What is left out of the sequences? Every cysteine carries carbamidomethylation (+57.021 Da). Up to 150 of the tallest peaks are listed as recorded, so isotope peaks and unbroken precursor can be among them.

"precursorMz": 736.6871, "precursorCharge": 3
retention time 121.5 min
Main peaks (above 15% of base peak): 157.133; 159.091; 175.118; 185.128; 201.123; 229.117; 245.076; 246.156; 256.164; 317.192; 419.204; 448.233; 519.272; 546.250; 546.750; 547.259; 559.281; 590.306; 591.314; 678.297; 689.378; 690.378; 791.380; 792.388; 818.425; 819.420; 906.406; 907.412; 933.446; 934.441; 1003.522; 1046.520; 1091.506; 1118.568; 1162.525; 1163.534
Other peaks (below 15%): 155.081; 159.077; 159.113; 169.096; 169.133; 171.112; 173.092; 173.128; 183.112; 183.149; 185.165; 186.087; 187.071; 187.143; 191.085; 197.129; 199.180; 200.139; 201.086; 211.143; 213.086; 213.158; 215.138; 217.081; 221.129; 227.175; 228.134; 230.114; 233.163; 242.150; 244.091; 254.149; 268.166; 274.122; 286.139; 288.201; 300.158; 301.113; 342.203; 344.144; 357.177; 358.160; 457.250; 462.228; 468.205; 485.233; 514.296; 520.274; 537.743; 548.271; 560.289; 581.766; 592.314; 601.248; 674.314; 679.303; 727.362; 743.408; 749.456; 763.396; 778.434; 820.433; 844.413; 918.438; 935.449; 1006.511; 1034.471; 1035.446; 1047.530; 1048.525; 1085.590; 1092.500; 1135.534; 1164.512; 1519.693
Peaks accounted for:
y1 +R	175.118
y2 +A	246.156
y3 +A	317.192
y4 +M	448.233
y5 +A	519.272
y6 +A	590.306
y7 +V	689.378
y8 +E	818.425
y9 +D	933.446
y10 +L	1046.520
y11 2+ +A	559.281
b3 +RFD	419.204
b5 +QM	678.297
b6 +L	791.380
b7 +D	906.406
b8 +Q	1034.471
b9 +G	1091.506
b9 2+	546.250
b10 +A	1162.525
b10 2+	581.766
b13 +LDE	1519.693
b9-NH3 2+	537.743
a6	763.396
int AL-CO	157.133
int VA	171.112
int AL	185.128
int QG	186.087
int LD-CO	201.123
int DE-CO	217.081
int LD	229.117
int GAL	242.150
int DQ	244.091
int DE	245.076
int AAM	274.122
int ALD	300.158
int DQG	301.113
int DEV	344.144
int LDQ	357.177
int LDE	358.160
y5 iso1	520.274
b9 2+ iso1	546.750
y6 iso1	591.314
y6 iso2	592.314
b5 iso1	679.303
y7 iso1	690.378
b6 iso1	792.388
b7 iso1	907.412
y9 iso1	934.441
y9 iso2	935.449
y10 iso1	1047.530
y10 iso2	1048.525
b9 iso1	1092.500
b10 iso1	1163.534
ID: RFDQMLDQGALDEVAAMAAR
Probability correct: 99%
Other candidates: nothing close
Calculated mass: 2207.0463 Da
Mass error: -3.1 ppm
Bonds covered: 16 of 19
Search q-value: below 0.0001
From protein: tRNA dimethylallyltransferase (miaA, Q5LSV5)
Position in protein: 210-229
Protein's organism: Ruegeria pomeroyi
Neutral mass: 2207.039 Da
Stretches of unproven order: R1-D3, Q4-M5

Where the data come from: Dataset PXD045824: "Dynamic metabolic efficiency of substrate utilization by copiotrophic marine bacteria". The study's record names Alteromonas macleodii and Ruegeria pomeroyi DSS-3. The sample: strain: DSS-3; material: cells; medium: acetate. The proteins underwent trypsin digestion. Source instrument: Orbitrap Fusion.